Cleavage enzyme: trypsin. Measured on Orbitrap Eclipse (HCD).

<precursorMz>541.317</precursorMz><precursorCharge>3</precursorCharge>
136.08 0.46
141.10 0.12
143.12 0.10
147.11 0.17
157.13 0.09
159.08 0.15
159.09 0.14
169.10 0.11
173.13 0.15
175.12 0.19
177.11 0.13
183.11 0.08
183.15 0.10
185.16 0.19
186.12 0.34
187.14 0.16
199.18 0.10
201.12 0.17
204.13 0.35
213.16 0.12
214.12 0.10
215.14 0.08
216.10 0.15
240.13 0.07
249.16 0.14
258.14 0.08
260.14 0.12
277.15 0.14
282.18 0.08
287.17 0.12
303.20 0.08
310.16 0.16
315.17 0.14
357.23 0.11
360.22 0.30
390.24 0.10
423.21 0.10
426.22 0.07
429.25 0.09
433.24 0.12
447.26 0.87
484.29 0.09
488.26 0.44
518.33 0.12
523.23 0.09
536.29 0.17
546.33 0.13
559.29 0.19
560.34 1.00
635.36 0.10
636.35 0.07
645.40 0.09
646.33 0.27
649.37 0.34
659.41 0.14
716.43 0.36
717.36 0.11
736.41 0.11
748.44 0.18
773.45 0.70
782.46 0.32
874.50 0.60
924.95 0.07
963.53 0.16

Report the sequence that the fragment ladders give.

The precursor ion (m/z 541.317, charge 3+) has a neutral mass of 1620.929 Da.

The y ladder begins at 19.018 (water plus a proton) and is read from the C-terminus:
y1 147.11: +128.09 = K
y2 204.13: +57.02 = G
y3 303.20: +99.07 = V
y4 360.22: +57.02 = G
y5 447.26: +87.04 = S
y6 560.34: +113.08 = L/I
y7 659.41: +99.07 = V
y8 716.43: +57.02 = G
y9 773.45: +57.02 = G
y10 874.50: +101.05 = T
Between the last y ion and the whole peptide (MH+): 747.44 = residues not identified by this step

Take a proton (1.007) as the start and read the b series from the N-terminus:
b2 260.14: +259.13 = perhaps K + M (order unknown)
b3 423.21: +163.07 = Y
b4 536.29: +113.08 = L/I
b5 649.37: +113.08 = L/I
b6 748.44: +99.07 = V
b(n) 963.53: +215.09 = perhaps N + T, or Q + S (order unknown)

From these steps alone: [259.13]YLLVTGGVLSGVGK. Leu and Ile weigh the same, so both are written L.

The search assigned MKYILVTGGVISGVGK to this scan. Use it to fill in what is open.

259.13: MK, 259.135 by calculation
Its calculated mass is 1620.927 Da, and the precursor gives 1620.929.

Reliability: secure, 99%
Interpreted peaks:
136.08: imm(Y)
147.11: y1
159.08: int(TG)
173.13: int(VT-CO)
183.11: int(VT-H2O)
185.16: int(LV-CO)
186.12: y2-H2O
201.12: int(VT)
204.13: y2
213.16: int(LV)
214.12: int(GGV)
216.10: int(TGG)
240.13: int(VTG-H2O)
249.16: int(YI-CO)
258.14: int(VTG)
260.14: b2
277.15: int(YI)
303.20: y3
315.17: int(VTGG)
360.22: y4
390.24: int(YIL)
423.21: b3
429.25: y5-H2O
447.26: y5
518.33: int(KYIL)
536.29: b4
560.34: y6
649.37: b5
659.41: y7
716.43: y8
748.44: b6
773.45: y9
874.50: y10
963.53: b9
Another precursor seems to contribute: MTALKKALIC[+57.0215]TVLASAGQQR/4 at m/z 540.81, with y1 175.12, y4 488.26, y5 559.29, y6 646.33, y7 717.36